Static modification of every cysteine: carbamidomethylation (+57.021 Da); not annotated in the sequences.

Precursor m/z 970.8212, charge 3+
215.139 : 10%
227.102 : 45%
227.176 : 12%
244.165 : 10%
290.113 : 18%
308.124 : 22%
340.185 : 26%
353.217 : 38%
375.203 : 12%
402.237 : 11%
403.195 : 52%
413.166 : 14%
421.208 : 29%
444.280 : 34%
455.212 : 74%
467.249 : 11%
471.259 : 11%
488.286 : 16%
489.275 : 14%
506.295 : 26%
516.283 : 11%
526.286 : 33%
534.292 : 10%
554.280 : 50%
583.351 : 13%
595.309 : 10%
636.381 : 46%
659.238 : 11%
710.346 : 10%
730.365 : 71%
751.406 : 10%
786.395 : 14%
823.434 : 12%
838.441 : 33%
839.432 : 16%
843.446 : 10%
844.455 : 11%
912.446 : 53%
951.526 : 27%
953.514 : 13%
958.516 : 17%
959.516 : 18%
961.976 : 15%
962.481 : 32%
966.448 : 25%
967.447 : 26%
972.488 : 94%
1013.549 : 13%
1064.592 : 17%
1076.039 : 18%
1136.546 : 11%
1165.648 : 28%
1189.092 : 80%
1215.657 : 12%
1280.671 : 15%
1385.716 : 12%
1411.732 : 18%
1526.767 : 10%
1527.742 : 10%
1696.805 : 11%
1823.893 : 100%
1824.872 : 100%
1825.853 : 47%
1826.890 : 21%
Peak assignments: 636.381 y5, 751.406 y6 +D, 838.441 y7 +S, 951.526 y8 +L, 1064.592 y9 +L, 1165.648 y10 +T, 1280.671 y11 +D, 1411.732 y12 +M, 1526.767 y13 +D, 1823.893 y16 +PEA, 912.446 y16^2, 961.976 y17^2 +V, 1076.039 y19^2 +LD, 1189.092 y21^2 +PE, 421.208 b4, 534.292 b5 +L, 403.195 b4-H2O, 516.283 b5-H2O, 506.295 a5, 290.113 internal GYS-H2O, 308.124 internal GYS, 340.185 internal LPE, 413.166 internal PEAD, 455.212 internal PELD, 554.280 internal PELDV, 659.238 internal PEADMD, 962.481 y17^2 13C
Rank 1: IGYSLPELDVPEADMDTLLSDGYIRK
Assignment confidence: 99%
Chemical formula: C129H204N30O44S
Calculated mass: 2909.4368 Da
Precursor error: +1.7 ppm
Matched intensity: 50%
From protein: Probable glycine dehydrogenase (decarboxylating) subunit 2 (gcvPB, A0ABM5LYY3)
Position in protein: 18-43
Protein's organism: Bacillus atrophaeus
Order taken from the database: I1-S4, P6-E7, L8-D9, P11-A13, G22-K26

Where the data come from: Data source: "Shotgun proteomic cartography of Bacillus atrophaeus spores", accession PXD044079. The sample is from Bacillus atrophaeus ATCC 9372. The sample: strain: ATCC 9372; material: spores; extract: SDS-PAGE single band, trypsin digest. The proteins had been digested by trypsin. Run on Q Exactive HF.